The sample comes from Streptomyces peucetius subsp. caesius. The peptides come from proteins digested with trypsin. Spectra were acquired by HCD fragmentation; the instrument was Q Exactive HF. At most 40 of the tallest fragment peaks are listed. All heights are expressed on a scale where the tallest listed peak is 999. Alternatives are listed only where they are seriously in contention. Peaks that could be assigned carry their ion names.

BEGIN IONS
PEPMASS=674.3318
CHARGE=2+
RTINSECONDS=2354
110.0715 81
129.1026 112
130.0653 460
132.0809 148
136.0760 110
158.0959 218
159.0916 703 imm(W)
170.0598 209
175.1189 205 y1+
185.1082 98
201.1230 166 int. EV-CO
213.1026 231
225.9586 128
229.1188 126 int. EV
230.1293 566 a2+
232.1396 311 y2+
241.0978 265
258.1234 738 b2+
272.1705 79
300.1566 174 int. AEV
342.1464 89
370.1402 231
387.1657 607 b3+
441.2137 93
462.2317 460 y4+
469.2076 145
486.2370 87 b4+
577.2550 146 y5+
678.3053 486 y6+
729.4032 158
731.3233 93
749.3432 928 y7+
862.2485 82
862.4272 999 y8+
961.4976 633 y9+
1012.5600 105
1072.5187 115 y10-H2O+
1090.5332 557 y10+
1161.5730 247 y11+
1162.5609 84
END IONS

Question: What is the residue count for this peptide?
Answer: The peptide is 12 residues long.

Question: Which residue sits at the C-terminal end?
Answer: Arginine, symbol R.

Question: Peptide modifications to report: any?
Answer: No.

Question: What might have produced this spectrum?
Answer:
- WAEVLATDTEGR: 0.99

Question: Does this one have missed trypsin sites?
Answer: Count: 0.

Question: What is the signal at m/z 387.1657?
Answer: The signal at m/z 387.1657 corresponds to b3+, namely the first 3 residues (WAE), charge 1+.